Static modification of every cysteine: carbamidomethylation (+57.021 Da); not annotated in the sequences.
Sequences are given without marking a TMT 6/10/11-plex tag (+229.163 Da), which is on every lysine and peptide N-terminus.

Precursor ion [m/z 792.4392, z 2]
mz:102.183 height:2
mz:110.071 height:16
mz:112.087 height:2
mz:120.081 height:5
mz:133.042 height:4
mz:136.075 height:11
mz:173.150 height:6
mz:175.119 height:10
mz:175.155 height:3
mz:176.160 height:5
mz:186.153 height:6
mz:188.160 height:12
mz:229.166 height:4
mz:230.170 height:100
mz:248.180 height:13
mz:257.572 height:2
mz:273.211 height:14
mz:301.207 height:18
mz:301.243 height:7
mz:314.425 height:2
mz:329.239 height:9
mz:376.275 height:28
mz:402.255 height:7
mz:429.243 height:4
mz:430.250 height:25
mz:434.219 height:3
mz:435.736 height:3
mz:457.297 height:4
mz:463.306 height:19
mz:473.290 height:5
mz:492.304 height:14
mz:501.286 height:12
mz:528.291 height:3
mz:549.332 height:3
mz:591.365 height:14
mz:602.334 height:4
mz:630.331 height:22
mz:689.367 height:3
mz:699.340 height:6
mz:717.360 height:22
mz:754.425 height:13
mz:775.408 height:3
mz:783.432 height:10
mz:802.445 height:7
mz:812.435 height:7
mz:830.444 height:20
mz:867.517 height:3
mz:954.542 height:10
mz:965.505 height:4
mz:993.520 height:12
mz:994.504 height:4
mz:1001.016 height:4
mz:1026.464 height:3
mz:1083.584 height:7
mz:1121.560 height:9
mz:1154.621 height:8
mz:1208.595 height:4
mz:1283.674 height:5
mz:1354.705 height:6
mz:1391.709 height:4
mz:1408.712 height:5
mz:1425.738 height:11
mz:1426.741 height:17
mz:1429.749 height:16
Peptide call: AEAESLYQSK
Confidence: 99%
Molecular formula: C64[13C]8H116N14[15N]2O23
Intensity explained: 63%
Bonds covered: 9 of 9
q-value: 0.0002
From protein: Keratin, type II cytoskeletal 1 (KRT1, P04264)
Observed mass: 1582.864 Da
Order not fixed by the main ion series: none
Marked peaks:
mz:102.183 height:2 label:?
mz:110.071 height:16 label:?
mz:112.087 height:2 label:?
mz:120.081 height:5 label:?
mz:133.042 height:4 label:?
mz:136.075 height:11 label:Imm-Y
mz:173.150 height:6 label:?
mz:175.119 height:10 label:?
mz:175.155 height:3 label:?
mz:176.160 height:5 label:?
mz:186.153 height:6 label:?
mz:188.160 height:12 label:?
mz:229.166 height:4 label:?
mz:230.170 height:100 label:tag ion
mz:248.180 height:13 label:?
mz:257.572 height:2 label:?
mz:273.211 height:14 label:a1
mz:301.207 height:18 label:b1
mz:301.243 height:7 label:?
mz:314.425 height:2 label:?
mz:329.239 height:9 label:?
mz:376.275 height:28 label:y1
mz:402.255 height:7 label:a2
mz:429.243 height:4 label:?
mz:430.250 height:25 label:b2
mz:434.219 height:3 label:?
mz:435.736 height:3 label:?
mz:457.297 height:4 label:?
mz:463.306 height:19 label:y2
mz:473.290 height:5 label:a3
mz:492.304 height:14 label:?
mz:501.286 height:12 label:b3
mz:528.291 height:3 label:?
mz:549.332 height:3 label:?
mz:591.365 height:14 label:y3
mz:602.334 height:4 label:a4
mz:630.331 height:22 label:b4
mz:689.367 height:3 label:a5
mz:699.340 height:6 label:?
mz:717.360 height:22 label:b5
mz:754.425 height:13 label:y4
mz:775.408 height:3 label:?
mz:783.432 height:10 label:precursor-18^2+
mz:802.445 height:7 label:a6
mz:812.435 height:7 label:b6-18
mz:830.444 height:20 label:b6
mz:867.517 height:3 label:y5
mz:954.542 height:10 label:y6
mz:965.505 height:4 label:?
mz:993.520 height:12 label:?
mz:994.504 height:4 label:?
mz:1001.016 height:4 label:?
mz:1026.464 height:3 label:?
mz:1083.584 height:7 label:y7
mz:1121.560 height:9 label:b8
mz:1154.621 height:8 label:y8
mz:1208.595 height:4 label:b9
mz:1283.674 height:5 label:y9
mz:1354.705 height:6 label:?
mz:1391.709 height:4 label:?
mz:1408.712 height:5 label:?
mz:1425.738 height:11 label:?
mz:1426.741 height:17 label:?
mz:1429.749 height:16 label:?

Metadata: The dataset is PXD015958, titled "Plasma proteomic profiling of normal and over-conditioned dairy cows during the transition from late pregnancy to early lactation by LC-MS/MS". The biological material was derived from Bos taurus. Digestion protease: trypsin. Tandem mass spectra were obtained on Q Exactive Plus.